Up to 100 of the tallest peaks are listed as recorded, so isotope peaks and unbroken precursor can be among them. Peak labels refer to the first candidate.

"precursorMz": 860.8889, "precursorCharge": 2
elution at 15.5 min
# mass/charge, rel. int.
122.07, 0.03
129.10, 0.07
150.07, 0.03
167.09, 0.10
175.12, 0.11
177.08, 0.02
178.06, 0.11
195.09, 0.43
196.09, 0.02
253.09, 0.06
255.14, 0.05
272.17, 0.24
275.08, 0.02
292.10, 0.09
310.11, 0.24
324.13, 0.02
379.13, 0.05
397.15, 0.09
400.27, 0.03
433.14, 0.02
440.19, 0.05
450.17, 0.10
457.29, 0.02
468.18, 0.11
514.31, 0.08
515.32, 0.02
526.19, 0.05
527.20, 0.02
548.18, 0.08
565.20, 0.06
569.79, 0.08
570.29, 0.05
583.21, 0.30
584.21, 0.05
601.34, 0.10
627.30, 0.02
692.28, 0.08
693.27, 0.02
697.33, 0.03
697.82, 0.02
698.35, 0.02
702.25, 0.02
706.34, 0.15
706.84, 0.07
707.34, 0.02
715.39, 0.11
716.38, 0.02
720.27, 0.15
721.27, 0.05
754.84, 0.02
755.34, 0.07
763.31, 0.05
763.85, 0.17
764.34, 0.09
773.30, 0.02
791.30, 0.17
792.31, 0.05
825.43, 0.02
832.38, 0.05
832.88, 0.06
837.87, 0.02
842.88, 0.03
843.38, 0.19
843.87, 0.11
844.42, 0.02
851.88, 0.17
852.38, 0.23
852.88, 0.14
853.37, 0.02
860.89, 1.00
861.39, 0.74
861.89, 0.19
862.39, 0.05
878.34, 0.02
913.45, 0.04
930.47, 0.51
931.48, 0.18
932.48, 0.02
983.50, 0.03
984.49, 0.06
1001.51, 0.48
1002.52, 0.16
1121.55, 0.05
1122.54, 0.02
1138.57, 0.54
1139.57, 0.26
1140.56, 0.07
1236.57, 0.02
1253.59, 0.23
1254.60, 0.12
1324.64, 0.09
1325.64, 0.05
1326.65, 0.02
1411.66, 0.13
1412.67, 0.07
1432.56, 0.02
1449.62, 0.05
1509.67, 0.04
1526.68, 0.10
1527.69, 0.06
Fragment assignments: 175.12 is y1 +R | 272.17 is y2 +P | 400.27 is y3 +K | 457.29 is y4 +G | 514.31 is y5 +G | 601.34 is y6 +S | 715.39 is y7 +N | 930.47 is y9 +SQ | 1001.51 is y10 +A | 1138.57 is y11 +H | 569.79 is y11++ | 1253.59 is y12 +D | 627.30 is y12++ | 1324.64 is y13 +A | 1411.66 is y14 +S | 706.34 is y14++ | 1526.68 is y15 +D | 763.85 is y15++ | 832.38 is y16++ +H | 195.09 is b2 +GH | 310.11 is b3 +D | 397.15 is b4 +S | 468.18 is b5 +A | 583.21 is b6 +D | 720.27 is b7 +H | 791.30 is b8 +A | 878.34 is b9 +S | 1449.62 is b15 | 255.14 is y2-NH3 | 698.35 is y7-NH3 | 825.43 is y8-H2O | 913.45 is y9-NH3 | 983.50 is y10-H2O | 984.49 is y10-NH3 | 1121.55 is y11-NH3 | 1236.57 is y12-NH3 | 697.33 is y14-H2O++ | 697.82 is y14-NH3++ | 1509.67 is y15-NH3 | 754.84 is y15-H2O++ | 755.34 is y15-NH3++ | 177.08 is b2-H2O | 292.10 is b3-H2O | 379.13 is b4-H2O | 450.17 is b5-H2O | 565.20 is b6-H2O | 702.25 is b7-H2O | 773.30 is b8-H2O | 167.09 is a2 | 440.19 is a5 | 763.31 is a8 | 851.88 is precursor-H2O++ | 852.38 is precursor-NH3++ | 860.89 is precursor++ | 253.09 is internal HD | 324.13 is internal ADH | 196.09 is b2 M+1 | 515.32 is y5 M+1 | 570.29 is y11++ M+1 | 584.21 is b6 M+1 | 706.84 is y14++ M+1 | 707.34 is y14++ M+2 | 716.38 is y7 M+1 | 721.27 is b7 M+1 | 792.31 is b8 M+1 | 832.88 is y16++ M+1 | 852.88 is precursor-NH3++ M+1 | 861.39 is precursor++ M+1 | 861.89 is precursor++ M+2 | 862.39 is precursor++ M+3 | 931.48 is y9 M+1 | 932.48 is y9 M+2 | 1002.52 is y10 M+1 | 1122.54 is y11-NH3 M+1 | 1139.57 is y11 M+1 | 1254.60 is y12 M+1 | 1325.64 is y13 M+1 | 1326.65 is y13 M+2 | 1412.67 is y14 M+1 | 1527.69 is y15 M+1
Potential peptides:
#1 GHDSADHASQNSGGKPR (99%)
Modifications: none
Chemical formula: C67H105N27O27
Theoretical neutral mass: 1719.7673 Da
Precursor error: -2.4 ppm
Bonds covered: 16 of 16
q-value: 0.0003
Residues the ladder does not order: none

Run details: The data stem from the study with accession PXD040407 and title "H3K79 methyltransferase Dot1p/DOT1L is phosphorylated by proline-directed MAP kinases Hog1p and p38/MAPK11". The sample was taken from Saccharomyces cerevisiae. Sample details: material: purified Dot1p protein (gel band). Digestion enzyme: trypsin. The instrument in this experiment was Q Exactive HF.